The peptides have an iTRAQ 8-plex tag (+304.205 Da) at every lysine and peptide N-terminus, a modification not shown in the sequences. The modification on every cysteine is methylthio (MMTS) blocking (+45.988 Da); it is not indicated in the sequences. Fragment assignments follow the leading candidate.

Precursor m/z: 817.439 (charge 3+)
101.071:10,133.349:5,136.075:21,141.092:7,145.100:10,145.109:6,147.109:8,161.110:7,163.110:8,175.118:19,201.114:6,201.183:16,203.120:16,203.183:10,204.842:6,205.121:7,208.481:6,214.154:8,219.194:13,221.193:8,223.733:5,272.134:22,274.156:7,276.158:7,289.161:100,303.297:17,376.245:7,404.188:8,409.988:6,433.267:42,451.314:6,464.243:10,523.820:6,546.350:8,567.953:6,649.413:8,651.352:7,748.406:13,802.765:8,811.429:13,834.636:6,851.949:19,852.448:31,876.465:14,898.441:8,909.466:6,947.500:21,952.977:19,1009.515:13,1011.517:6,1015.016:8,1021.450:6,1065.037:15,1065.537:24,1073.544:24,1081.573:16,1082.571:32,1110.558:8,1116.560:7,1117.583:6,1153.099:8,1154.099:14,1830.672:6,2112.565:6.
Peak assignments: 175.118: y1 +R, 289.161: y2 +N, 404.188: y3 +D, 851.949: y14(2+), 909.466: y15(2+) +D, 952.977: y16(2+) +S, 1009.515: y17(2+) +L, 433.267: b1 +Q, 546.350: b2 +L, 748.406: b4 +SD, 876.465: b5 +Q, 947.500: b6 +A, 1110.558: b7 +Y, 1081.573: b16(2+), 272.134: y2-17, 898.441: y7-17, 1011.517: y8-17, 1082.571: y9-17, 811.429: p-18(3+), 101.071: immonium Q, 136.075: immonium Y, 852.448: y14(2+)+i
Assignment: QLSDQAYQIALQQVRDNR (0.99)
PTMs: only the fixed ones; Calculated mass: 2449.2980 Da; Explained intensity: 54%; Backbone bonds with an ion: 10 of 17; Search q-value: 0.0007; Order not shown by the fragments: Q8-R15

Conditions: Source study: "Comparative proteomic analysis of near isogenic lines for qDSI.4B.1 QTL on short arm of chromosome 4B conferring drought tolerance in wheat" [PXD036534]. The sample derives from Triticum aestivum. Experimental condition: strain: near-isogenic line pair qDSI.4B.1-8; material: flag leaf; time: 7 days after anthesis; fraction: 8. Peptides were produced with trypsin as the protease. Instrument | Q Exactive HF.